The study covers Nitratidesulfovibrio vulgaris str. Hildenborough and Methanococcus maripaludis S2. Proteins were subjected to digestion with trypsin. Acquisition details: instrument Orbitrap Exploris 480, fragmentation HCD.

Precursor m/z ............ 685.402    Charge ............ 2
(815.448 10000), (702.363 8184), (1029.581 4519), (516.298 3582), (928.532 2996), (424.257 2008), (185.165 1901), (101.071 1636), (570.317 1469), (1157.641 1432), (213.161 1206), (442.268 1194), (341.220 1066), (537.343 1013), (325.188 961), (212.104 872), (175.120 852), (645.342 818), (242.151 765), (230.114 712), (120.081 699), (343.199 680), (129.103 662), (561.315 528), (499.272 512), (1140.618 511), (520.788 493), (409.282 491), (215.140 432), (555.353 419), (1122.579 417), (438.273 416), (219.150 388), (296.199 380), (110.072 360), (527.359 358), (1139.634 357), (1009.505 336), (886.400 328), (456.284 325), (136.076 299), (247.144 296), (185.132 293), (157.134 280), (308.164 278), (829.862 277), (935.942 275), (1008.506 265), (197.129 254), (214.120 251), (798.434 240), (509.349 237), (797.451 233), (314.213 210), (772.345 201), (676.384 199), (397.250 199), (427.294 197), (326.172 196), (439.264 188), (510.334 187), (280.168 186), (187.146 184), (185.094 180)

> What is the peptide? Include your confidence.
1. VLQTILGEPMLR - 0.99

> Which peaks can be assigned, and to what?
Imm-Q 101.071 | y1 175.120 | a2 185.165 | TI-CO internal 187.146 | TI-H2O internal 197.129 | QT-H2O internal 212.104 | b2 213.161 | TI internal 215.140 | QT internal 230.114 | LQ internal 242.151 | LQT-H2O internal 325.188 | b3 341.220 | LQT internal 343.199 | b4-H2O 424.257 | b4 442.268 | LQTI internal 456.284 | y4-NH3 499.272 | y4 516.298 | a5 527.359 | b5-H2O 537.343 | b5 555.353 | y10-H2O++ 570.317 | y5 645.342 | y6 702.363 | y7 815.448 | y8 928.532 | y9 1029.581 | y10-H2O 1139.634 | y10-NH3 1140.618 | y10 1157.641

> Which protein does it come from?
Bifunctional protein GlmU (glmU, Q728D5, Nitratidesulfovibrio vulgaris), residues 25 to 36.

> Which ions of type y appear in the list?
y1, y4, y5, y6, y7, y8, y9 and y10.

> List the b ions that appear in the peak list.
b2, b3, b4 and b5.